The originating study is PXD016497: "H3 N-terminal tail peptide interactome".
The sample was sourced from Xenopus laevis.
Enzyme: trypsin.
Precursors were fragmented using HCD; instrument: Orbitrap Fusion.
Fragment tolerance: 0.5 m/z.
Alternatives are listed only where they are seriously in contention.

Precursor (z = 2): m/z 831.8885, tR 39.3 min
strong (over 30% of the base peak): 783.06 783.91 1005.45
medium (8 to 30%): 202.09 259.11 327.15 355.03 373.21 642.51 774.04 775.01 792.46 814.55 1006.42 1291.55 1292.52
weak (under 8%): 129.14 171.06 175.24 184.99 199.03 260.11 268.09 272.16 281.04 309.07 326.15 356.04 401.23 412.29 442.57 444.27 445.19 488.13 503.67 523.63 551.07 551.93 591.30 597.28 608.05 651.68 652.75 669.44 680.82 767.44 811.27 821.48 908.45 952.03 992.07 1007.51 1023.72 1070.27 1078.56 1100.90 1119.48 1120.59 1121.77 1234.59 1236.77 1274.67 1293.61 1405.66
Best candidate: SNGIGDNPSTEFATPR
ID confidence: near certain
Molecular formula: C69H107N21O27
Bonds covered: 13 of 15
Peaks accounted for: {"y1": 175.24, "y2": 272.16, "y3": 373.21, "y4": 444.27, "y5": 591.30, "y7": 821.48, "y8": 908.45, "y9": 1005.45, "y10": 1119.48, "y11": 1234.59, "y12": 1291.55, "b2": 202.09, "b3": 259.11, "b2-17": 184.99, "b4-17": 355.03, "b5-17": 412.29, "a5": 401.23, "y9 M+1": 1006.42}